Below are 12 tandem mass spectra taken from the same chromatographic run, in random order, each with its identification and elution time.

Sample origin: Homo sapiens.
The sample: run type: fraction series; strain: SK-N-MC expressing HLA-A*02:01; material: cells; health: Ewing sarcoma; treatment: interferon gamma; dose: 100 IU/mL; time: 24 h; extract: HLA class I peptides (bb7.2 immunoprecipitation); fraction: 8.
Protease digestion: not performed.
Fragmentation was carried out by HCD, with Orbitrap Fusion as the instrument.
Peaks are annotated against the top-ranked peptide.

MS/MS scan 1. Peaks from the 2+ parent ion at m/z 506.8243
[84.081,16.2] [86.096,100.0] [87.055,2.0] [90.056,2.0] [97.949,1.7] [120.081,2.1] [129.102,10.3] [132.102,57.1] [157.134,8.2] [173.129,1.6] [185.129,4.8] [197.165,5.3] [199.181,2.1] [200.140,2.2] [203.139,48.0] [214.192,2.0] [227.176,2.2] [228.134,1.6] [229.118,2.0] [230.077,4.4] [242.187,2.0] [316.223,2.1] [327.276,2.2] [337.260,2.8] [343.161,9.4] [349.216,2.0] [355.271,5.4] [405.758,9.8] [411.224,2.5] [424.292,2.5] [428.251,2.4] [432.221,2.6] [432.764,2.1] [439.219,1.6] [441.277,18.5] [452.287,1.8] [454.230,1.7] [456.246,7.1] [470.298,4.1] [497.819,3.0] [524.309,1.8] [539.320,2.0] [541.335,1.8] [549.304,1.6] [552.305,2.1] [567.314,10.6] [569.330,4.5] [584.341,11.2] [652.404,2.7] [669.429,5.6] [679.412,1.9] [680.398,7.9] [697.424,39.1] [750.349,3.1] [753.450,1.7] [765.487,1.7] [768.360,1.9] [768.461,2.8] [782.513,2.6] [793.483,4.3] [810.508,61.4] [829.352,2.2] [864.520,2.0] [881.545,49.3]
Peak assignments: 132.102 [y1 +L], 203.139 [y2 +A], 316.223 [y3 +L], 242.187 [b2 +KL], 355.271 [b3 +L], 470.298 [b4 +D], 584.341 [b5 +N], 697.424 [b6 +L], 349.216 [b6++], 810.508 [b7 +L], 405.758 [b7++], 881.545 [b8 +A], 441.277 [b8++], 185.129 [y2-H2O], 753.450 [y7-H2O], 337.260 [b3-H2O], 452.287 [b4-H2O], 567.314 [b5-NH3], 679.412 [b6-H2O], 680.398 [b6-NH3], 793.483 [b7-NH3], 864.520 [b8-NH3], 432.764 [b8-NH3++], 214.192 [a2], 327.276 [a3], 669.429 [a6], 782.513 [a7], 497.819 [precursor-H2O++], 199.181 [LL-CO internal], 200.140 [NL-CO internal], 227.176 [LL internal], 228.134 [NL internal], 229.118 [LD internal], 230.077 [DN internal], 343.161 [LDN internal], 456.246 [LLDN internal], 84.081 [imm(K-NH3)], 86.096 [imm(L/I)], 87.055 [imm(N)]
Proposed peptides:
1. KLLDNLLAL: 99%
Eluted at 95.4 min

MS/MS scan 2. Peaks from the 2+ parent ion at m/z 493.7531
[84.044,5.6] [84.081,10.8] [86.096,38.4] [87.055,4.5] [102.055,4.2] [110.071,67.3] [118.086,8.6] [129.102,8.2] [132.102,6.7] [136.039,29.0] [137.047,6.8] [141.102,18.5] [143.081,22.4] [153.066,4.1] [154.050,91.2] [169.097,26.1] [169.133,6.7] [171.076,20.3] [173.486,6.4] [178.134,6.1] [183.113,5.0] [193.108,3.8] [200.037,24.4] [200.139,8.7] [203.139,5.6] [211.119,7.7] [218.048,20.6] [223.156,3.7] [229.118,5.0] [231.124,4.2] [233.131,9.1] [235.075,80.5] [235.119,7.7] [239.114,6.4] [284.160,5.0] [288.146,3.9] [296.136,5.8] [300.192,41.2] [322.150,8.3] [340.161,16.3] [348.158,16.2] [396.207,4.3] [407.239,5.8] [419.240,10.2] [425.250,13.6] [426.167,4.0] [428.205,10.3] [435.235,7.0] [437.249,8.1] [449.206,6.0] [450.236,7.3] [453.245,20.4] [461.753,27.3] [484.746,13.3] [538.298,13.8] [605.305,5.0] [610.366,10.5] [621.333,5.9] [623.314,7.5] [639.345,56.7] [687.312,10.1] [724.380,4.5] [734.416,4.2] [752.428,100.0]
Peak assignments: 132.102 [y1 +L], 203.139 [y2 +A], 300.192 [y3 +P], 437.249 [y4 +H], 538.298 [y5 +T], 639.345 [y6 +T], 752.428 [y7 +I], 450.236 [y8++ +M(+15.99)], 235.075 [b2 +SM(+15.99)], 348.158 [b3 +I], 449.206 [b4 +T], 687.312 [b6 +TH], 428.205 [b8++ +PA], 419.240 [y4-H2O], 621.333 [y6-H2O], 734.416 [y7-H2O], 171.076 [b2-CH4SO], 284.160 [b3-CH4SO], 623.314 [b6-CH4SO], 461.753 [precursor-CH4SO++], 484.746 [precursor-H2O++], 141.102 [PA-CO internal], 169.097 [PA internal], 211.119 [TH-CO internal], 235.119 [HP internal], 239.114 [TH internal], 322.150 [TTH-H2O internal], 340.161 [TTH internal], 453.245 [ITTH internal], 86.096 [imm(L/I)], 110.071 [imm(H)]
Proposed peptides:
1. SM(+15.99)ITTHPAL: 99%
Eluted at 39.6 min

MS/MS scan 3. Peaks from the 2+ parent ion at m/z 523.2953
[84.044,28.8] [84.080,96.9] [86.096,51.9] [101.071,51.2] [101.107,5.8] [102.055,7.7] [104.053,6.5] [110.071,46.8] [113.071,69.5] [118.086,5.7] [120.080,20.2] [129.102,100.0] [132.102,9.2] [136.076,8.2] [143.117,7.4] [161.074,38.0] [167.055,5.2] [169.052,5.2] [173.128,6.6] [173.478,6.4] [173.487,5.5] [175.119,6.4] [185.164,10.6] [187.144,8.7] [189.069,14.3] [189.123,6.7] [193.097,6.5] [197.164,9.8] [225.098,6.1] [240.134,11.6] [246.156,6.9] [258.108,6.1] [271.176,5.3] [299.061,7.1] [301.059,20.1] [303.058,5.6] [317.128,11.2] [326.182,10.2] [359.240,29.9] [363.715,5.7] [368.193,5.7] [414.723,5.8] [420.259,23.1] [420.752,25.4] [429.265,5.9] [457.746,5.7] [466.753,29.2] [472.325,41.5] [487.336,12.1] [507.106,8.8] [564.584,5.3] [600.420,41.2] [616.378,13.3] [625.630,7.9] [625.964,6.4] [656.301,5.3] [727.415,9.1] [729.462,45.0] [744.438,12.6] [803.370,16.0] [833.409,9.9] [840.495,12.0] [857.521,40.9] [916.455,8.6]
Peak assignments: 132.102 [y1 +L], 359.240 [y3 +AR], 472.325 [y4 +L], 600.420 [y5 +K], 729.462 [y6 +E], 857.521 [y7 +Q], 429.265 [y7++], 189.069 [b2 +GM], 317.128 [b3 +Q], 457.746 [b8++], 271.176 [y2-NH3], 840.495 [y7-NH3], 420.259 [y7-H2O++], 420.752 [y7-NH3++], 161.074 [a2], 84.044 [imm(E-H2O)], 84.080 [imm(K-NH3)], 86.096 [imm(L/I)], 101.071 [imm(Q)], 101.107 [imm(K)], 102.055 [imm(E)], 104.053 [imm(M)]
Proposed peptides:
1. GMQEKLARL: 99%
Looks chimeric with: KLFNESHGI/2 at m/z 522.78, with 189.123 [y2], 326.182 [y3], 656.301 [y6], 803.370 [y7], 916.455 [y8]
Eluted at 40.4 min

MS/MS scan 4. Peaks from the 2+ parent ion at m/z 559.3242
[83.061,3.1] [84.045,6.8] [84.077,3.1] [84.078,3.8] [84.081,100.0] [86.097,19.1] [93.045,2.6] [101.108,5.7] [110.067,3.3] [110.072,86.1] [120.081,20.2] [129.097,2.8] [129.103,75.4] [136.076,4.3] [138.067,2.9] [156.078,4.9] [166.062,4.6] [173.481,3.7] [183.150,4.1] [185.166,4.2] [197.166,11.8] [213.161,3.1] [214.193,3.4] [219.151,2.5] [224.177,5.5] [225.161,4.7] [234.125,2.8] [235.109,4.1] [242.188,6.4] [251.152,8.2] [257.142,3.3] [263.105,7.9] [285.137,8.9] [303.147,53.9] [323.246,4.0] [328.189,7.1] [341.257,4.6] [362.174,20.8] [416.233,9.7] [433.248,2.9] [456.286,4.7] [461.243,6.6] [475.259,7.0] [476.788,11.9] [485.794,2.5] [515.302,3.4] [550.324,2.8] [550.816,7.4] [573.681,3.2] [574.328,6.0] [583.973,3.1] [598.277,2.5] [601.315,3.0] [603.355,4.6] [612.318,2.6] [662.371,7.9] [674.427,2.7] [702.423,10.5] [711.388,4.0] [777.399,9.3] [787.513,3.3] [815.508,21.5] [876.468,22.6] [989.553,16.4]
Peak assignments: 303.147 [y2 +HF], 416.233 [y3 +I], 515.302 [y4 +V], 662.371 [y5 +F], 777.399 [y6 +D], 876.468 [y7 +V], 989.553 [y8 +L], 242.188 [b2 +KL], 341.257 [b3 +V], 456.286 [b4 +D], 603.355 [b5 +F], 702.423 [b6 +V], 815.508 [b7 +I], 476.788 [b8++ +H], 285.137 [y2-H2O], 224.177 [b2-H2O], 225.161 [b2-NH3], 323.246 [b3-H2O], 101.108 [a1], 214.193 [a2], 674.427 [a6], 787.513 [a7], 550.324 [precursor-H2O++], 550.816 [precursor-NH3++], 185.166 [LV-CO internal], 213.161 [LV internal], 235.109 [DF-CO internal], 251.152 [IH internal], 263.105 [DF internal], 328.189 [LVD internal], 362.174 [VDF internal], 461.243 [VDFV internal], 475.259 [LVDF internal], 84.081 [imm(K-NH3)], 86.097 [imm(L/I)], 110.072 [imm(H)], 120.081 [imm(F)]
Proposed peptides:
1. KLVDFVIHF: 99%
Eluted at 86.2 min

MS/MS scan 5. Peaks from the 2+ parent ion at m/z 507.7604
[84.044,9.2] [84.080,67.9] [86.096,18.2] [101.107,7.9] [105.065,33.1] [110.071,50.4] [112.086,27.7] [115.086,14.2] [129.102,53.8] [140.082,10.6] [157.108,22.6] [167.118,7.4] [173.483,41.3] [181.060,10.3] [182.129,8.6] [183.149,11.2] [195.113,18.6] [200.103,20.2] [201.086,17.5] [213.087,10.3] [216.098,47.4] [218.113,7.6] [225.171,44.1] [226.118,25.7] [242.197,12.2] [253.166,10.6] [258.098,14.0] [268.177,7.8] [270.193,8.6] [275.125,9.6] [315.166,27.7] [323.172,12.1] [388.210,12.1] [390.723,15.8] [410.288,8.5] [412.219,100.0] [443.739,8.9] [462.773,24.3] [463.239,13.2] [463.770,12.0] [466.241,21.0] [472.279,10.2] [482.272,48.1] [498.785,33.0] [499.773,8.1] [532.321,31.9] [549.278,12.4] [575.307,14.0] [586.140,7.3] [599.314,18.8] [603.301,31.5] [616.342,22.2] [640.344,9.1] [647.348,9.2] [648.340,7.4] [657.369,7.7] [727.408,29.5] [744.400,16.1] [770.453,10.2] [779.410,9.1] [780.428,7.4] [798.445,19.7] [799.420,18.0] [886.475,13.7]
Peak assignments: 218.113 [y2 +QA], 315.166 [y3 +P], 412.219 [y4 +P], 549.278 [y5 +H], 799.420 [y7 +IH], 216.098 [b2 +SQ], 466.241 [b4 +IH], 603.301 [b5 +H], 463.239 [b8++ +PPQ], 200.103 [y2-H2O], 201.086 [y2-NH3], 575.307 [a5], 323.172 [PPQ internal], 388.210 [IHH internal], 84.044 [imm(Q-NH3)], 86.096 [imm(L/I)], 110.071 [imm(H)]
Proposed peptides:
1. SQIHHPPQA: 99%
Looks chimeric with: RLPDASRKA/2 at m/z 507.30, with 270.193 [b2], 482.272 [b4], 532.321 [y5], 640.344 [b6], 647.348 [y6], 744.400 [y7]
Eluted at 20.2 min

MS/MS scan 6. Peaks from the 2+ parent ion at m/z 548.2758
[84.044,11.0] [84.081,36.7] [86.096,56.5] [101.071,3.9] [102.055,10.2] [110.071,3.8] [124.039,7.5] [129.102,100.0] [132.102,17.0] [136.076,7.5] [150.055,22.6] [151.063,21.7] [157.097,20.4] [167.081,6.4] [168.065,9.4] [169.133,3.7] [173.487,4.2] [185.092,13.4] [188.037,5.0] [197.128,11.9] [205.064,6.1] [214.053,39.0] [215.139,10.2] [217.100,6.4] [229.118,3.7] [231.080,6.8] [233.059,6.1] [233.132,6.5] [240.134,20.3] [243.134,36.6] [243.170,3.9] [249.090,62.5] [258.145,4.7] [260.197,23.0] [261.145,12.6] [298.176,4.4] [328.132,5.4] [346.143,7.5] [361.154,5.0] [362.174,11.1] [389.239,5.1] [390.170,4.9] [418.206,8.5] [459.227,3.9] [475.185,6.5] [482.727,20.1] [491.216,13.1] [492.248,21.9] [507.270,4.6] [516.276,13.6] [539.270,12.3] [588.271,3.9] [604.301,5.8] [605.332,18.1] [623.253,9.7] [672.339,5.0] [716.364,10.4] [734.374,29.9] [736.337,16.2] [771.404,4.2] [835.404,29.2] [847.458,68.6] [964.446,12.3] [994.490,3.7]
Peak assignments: 132.102 [y1 +L], 260.197 [y2 +K], 389.239 [y3 +E], 492.248 [y4 +C], 605.332 [y5 +I], 734.374 [y6 +E], 847.458 [y7 +I], 994.490 [y8 +M(+15.99)], 249.090 [b2 +TM(+15.99)], 362.174 [b3 +I], 491.216 [b4 +E], 604.301 [b5 +I], 964.446 [b8 +CEK], 482.727 [b8++], 243.170 [y2-NH3], 716.364 [y6-H2O], 185.092 [b2-CH4SO], 231.080 [b2-H2O], 298.176 [b3-CH4SO], 516.276 [precursor-CH4SO++], 539.270 [precursor-H2O++], 205.064 [CE-CO internal], 215.139 [IE-CO internal], 217.100 [IC internal], 233.059 [CE internal], 240.134 [EK-H2O internal], 243.134 [IE internal], 258.145 [EK internal], 328.132 [EIC-H2O internal], 346.143 [EIC internal], 361.154 [CEK internal], 390.170 [M(+15.99)IE internal], 459.227 [IEIC internal], 475.185 [EICE internal], 84.044 [imm(E-H2O)], 84.081 [imm(K-NH3)], 86.096 [imm(L/I)], 102.055 [imm(E)]
Proposed peptides:
1. TM(+15.99)IEICEKL: 99%
Eluted at 61.4 min

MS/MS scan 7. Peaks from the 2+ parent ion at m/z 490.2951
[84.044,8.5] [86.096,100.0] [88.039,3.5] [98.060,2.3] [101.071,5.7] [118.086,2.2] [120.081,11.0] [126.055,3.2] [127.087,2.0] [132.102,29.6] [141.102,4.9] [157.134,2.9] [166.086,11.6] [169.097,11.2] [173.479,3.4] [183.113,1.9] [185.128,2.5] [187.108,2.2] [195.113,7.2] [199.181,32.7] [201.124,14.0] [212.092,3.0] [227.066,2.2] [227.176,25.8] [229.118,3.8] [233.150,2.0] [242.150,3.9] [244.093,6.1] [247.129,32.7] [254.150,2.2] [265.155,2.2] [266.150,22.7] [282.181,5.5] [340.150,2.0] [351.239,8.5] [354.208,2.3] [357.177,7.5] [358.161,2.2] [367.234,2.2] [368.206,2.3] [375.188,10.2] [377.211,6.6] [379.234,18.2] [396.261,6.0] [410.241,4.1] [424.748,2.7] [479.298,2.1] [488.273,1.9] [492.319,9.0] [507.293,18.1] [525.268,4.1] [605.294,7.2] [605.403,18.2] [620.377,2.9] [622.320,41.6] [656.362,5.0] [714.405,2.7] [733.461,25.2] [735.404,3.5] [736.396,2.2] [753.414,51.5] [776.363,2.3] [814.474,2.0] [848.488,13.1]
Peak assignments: 132.102 [y1 +I], 247.129 [y2 +D], 375.188 [y3 +Q], 488.273 [y4 +L], 656.362 [y6 +PA], 753.414 [y7 +P], 227.176 [b2 +IL], 492.319 [b5 +PPA], 605.403 [b6 +L], 733.461 [b7 +Q], 848.488 [b8 +D], 229.118 [y2-H2O], 357.177 [y3-H2O], 358.161 [y3-NH3], 735.404 [y7-H2O], 736.396 [y7-NH3], 199.181 [a2], 141.102 [PA-CO internal], 157.134 [AL-CO internal], 169.097 [PA internal], 185.128 [AL internal], 195.113 [PP internal], 242.150 [LQ internal], 244.093 [QD internal], 266.150 [PPA internal], 282.181 [PAL internal], 379.234 [LPPA internal], 410.241 [PALQ internal], 507.293 [PPALQ internal], 525.268 [PALQD internal], 622.320 [PPALQD internal], 84.044 [imm(Q-NH3)], 86.096 [imm(L/I)], 88.039 [imm(D)], 101.071 [imm(Q)]
Proposed peptides:
1. ILPPALQDI: 99%
Eluted at 92.0 min

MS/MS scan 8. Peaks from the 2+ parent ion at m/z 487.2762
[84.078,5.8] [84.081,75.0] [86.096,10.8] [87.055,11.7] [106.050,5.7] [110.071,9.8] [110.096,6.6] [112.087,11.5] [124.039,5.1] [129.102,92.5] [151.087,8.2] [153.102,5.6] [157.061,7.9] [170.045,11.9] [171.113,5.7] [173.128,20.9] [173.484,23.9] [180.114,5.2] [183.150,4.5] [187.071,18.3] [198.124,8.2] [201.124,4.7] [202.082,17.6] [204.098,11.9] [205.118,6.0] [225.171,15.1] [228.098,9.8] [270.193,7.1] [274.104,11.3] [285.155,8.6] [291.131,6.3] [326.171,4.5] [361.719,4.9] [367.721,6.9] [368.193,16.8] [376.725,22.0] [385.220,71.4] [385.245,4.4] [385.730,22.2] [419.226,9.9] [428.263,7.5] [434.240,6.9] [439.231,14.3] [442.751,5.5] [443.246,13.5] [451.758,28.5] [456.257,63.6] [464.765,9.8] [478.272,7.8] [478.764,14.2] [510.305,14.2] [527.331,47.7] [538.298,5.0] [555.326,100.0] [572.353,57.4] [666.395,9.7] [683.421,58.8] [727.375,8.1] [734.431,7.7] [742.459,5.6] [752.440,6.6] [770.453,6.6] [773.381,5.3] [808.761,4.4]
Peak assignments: 204.098 [y2 +NA], 291.131 [y3 +S], 419.226 [y4 +K], 270.193 [b2 +RL], 385.220 [b3 +D], 456.257 [b4 +A], 555.326 [b5 +V], 683.421 [b6 +K], 770.453 [b7 +S], 385.730 [b7++], 442.751 [b8++ +N], 187.071 [y2-NH3], 274.104 [y3-NH3], 368.193 [b3-NH3], 439.231 [b4-NH3], 538.298 [b5-NH3], 666.395 [b6-NH3], 752.440 [b7-H2O], 376.725 [b7-H2O++], 434.240 [b8-NH3++], 428.263 [a4], 527.331 [a5], 742.459 [a7], 478.272 [precursor-H2O++], 478.764 [precursor-NH3++], 171.113 [AV internal], 202.082 [SN internal], 84.081 [imm(K-NH3)], 86.096 [imm(L/I)], 87.055 [imm(N)], 112.087 [imm(R-NH3)]
Proposed peptides:
1. RLDAVKSNA: 99%
Eluted at 22.0 min

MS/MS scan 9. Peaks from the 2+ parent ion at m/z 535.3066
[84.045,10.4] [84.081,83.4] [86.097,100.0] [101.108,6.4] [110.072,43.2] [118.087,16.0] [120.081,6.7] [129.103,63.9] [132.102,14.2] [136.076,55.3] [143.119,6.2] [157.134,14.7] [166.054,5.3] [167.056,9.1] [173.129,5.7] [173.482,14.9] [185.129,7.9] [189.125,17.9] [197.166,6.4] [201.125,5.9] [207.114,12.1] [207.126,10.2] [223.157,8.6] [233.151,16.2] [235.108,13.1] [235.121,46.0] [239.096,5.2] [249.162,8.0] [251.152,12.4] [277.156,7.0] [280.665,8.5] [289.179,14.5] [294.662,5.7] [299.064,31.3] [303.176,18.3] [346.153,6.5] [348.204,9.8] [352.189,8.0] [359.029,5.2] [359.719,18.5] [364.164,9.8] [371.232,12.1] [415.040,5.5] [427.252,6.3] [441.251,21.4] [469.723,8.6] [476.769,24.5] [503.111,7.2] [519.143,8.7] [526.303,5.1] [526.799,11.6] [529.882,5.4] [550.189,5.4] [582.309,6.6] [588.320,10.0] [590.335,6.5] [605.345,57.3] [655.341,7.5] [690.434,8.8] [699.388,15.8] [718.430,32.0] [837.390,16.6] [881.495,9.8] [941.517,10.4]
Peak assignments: 118.087 [y1 +V], 189.125 [y2 +A], 352.189 [y3 +Y], 699.388 [y6 +PHI], 941.517 [y8 +LE], 371.232 [b3 +KLE], 605.345 [b5 +PH], 303.176 [b5++], 718.430 [b6 +I], 359.719 [b6++], 881.495 [b7 +Y], 441.251 [b7++], 476.769 [b8++ +A], 588.320 [b5-NH3], 294.662 [b5-NH3++], 101.108 [a1], 690.434 [a6], 526.303 [precursor-H2O++], 526.799 [precursor-NH3++], 207.114 [YA-CO internal], 207.126 [PH-CO internal], 223.157 [HI-CO internal], 235.108 [YA internal], 235.121 [PH internal], 249.162 [IY-CO internal], 251.152 [HI internal], 277.156 [IY internal], 346.153 [EPH-H2O internal], 348.204 [PHI internal], 364.164 [EPH internal], 582.309 [PHIYA internal], 84.045 [imm(E-H2O)], 84.081 [imm(K-NH3)], 86.097 [imm(L/I)], 110.072 [imm(H)], 136.076 [imm(Y)]
Proposed peptides:
1. KLEPHIYAV: 99%
Eluted at 46.6 min

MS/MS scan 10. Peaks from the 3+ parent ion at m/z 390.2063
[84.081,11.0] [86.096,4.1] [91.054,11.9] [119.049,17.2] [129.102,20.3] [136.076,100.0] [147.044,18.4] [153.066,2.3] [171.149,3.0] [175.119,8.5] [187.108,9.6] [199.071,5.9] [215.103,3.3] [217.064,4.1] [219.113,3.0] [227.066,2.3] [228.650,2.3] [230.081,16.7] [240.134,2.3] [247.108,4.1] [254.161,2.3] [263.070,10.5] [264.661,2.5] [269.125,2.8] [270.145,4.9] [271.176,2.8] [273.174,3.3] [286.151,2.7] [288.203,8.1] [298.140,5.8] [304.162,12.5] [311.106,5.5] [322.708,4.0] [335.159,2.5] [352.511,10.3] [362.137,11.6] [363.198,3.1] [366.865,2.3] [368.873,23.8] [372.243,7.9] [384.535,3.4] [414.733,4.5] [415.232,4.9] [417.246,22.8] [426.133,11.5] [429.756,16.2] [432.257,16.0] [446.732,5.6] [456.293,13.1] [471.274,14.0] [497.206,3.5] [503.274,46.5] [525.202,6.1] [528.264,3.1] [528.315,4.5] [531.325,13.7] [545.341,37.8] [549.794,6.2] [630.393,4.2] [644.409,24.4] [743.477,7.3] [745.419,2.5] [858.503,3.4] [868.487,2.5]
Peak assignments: 288.203 [y2 +RI], 417.246 [y3 +E], 545.341 [y4 +K], 273.174 [y4++], 644.409 [y5 +V], 322.708 [y5++], 743.477 [y6 +V], 372.243 [y6++], 858.503 [y7 +D], 429.756 [y7++], 503.274 [y8++ +M(+15.99)], 311.106 [b2 +YM(+15.99)], 426.133 [b3 +D], 525.202 [b4 +V], 271.176 [y2-NH3], 528.315 [y4-NH3], 264.661 [y4-NH3++], 471.274 [y8-CH4SO++], 247.108 [b2-CH4SO], 362.137 [b3-CH4SO], 497.206 [a4], 368.873 [precursor-CH4SO+++], 384.535 [precursor-NH3+++], 187.108 [DV-CO internal], 215.103 [DV internal], 263.070 [M(+15.99)D internal], 286.151 [ER internal], 84.081 [imm(K-NH3)], 86.096 [imm(L/I)], 136.076 [imm(Y)]
Proposed peptides:
1. YM(+15.99)DVVKERI: 99%
Eluted at 35.9 min

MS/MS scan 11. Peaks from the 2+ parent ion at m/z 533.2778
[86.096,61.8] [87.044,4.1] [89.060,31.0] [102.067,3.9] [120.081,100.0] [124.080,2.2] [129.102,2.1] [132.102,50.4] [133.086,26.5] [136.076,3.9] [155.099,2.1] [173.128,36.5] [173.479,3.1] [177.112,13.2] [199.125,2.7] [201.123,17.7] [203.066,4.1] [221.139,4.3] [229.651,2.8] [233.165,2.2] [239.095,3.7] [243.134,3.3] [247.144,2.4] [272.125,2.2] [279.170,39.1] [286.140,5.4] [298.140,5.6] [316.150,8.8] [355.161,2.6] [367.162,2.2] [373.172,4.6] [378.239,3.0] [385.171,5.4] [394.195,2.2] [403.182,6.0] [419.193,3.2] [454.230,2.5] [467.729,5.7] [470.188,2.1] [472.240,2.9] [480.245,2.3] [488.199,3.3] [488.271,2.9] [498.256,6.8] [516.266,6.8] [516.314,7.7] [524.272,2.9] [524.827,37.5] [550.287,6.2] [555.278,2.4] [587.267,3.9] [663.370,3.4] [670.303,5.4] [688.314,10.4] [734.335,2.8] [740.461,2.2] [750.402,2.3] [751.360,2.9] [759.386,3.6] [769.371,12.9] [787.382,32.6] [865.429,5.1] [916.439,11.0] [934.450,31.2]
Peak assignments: 132.102 [y1 +L], 279.170 [y2 +F], 378.239 [y3 +V], 550.287 [y5 +GD], 663.370 [y6 +L], 750.402 [y7 +S], 865.429 [y8 +D], 201.123 [b2 +SL], 316.150 [b3 +D], 403.182 [b4 +S], 516.266 [b5 +L], 688.314 [b7 +GD], 787.382 [b8 +V], 934.450 [b9 +F], 298.140 [b3-H2O], 385.171 [b4-H2O], 498.256 [b5-H2O], 555.278 [b6-H2O], 670.303 [b7-H2O], 769.371 [b8-H2O], 916.439 [b9-H2O], 173.128 [a2], 488.271 [a5], 759.386 [a8], 524.272 [precursor-H2O++], 203.066 [DS internal], 247.144 [VF internal], 272.125 [GDV internal], 286.140 [LGD internal], 373.172 [DSLG internal], 419.193 [GDVF internal], 86.096 [imm(L/I)], 120.081 [imm(F)]
Proposed peptides:
1. SLDSLGDVFL: 99%
Eluted at 109.2 min

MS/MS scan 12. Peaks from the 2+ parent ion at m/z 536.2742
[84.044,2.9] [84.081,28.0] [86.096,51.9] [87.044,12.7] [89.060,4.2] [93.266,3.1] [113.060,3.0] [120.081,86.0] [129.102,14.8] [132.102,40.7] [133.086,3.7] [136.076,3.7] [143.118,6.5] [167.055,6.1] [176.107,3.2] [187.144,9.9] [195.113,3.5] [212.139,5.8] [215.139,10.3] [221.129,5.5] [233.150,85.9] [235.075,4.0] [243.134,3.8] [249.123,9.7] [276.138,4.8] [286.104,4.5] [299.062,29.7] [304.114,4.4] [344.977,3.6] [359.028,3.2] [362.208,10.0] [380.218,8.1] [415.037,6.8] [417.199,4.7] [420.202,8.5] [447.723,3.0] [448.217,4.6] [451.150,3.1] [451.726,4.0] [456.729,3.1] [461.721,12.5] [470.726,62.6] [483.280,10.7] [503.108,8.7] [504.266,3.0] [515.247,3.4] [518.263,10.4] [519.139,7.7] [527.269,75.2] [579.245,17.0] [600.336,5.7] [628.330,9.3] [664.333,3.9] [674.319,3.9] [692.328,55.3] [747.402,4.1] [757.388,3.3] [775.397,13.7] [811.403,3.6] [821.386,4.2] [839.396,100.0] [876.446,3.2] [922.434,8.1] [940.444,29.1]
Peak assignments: 132.102 [y1 +L], 233.150 [y2 +T], 380.218 [y3 +F], 276.138 [b2 +KM(+15.99)], 579.245 [b5 +SSE], 692.328 [b6 +L], 839.396 [b7 +F], 420.202 [b7++], 940.444 [b8 +T], 470.726 [b8++], 215.139 [y2-H2O], 362.208 [y3-H2O], 212.139 [b2-CH4SO], 515.247 [b5-CH4SO], 628.330 [b6-CH4SO], 674.319 [b6-H2O], 775.397 [b7-CH4SO], 821.386 [b7-H2O], 876.446 [b8-CH4SO], 922.434 [b8-H2O], 461.721 [b8-H2O++], 664.333 [a6], 811.403 [a7], 527.269 [precursor-H2O++], 221.129 [FT-CO internal], 235.075 [M(+15.99)S internal], 243.134 [EL internal], 249.123 [FT internal], 286.104 [SSE-H2O internal], 304.114 [SSE internal], 417.199 [SSEL internal], 451.150 [M(+15.99)SSE internal], 84.044 [imm(E-H2O)], 84.081 [imm(K-NH3)], 86.096 [imm(L/I)], 120.081 [imm(F)]
Proposed peptides:
1. KM(+15.99)SSELFTL: 99%
Eluted at 67.0 min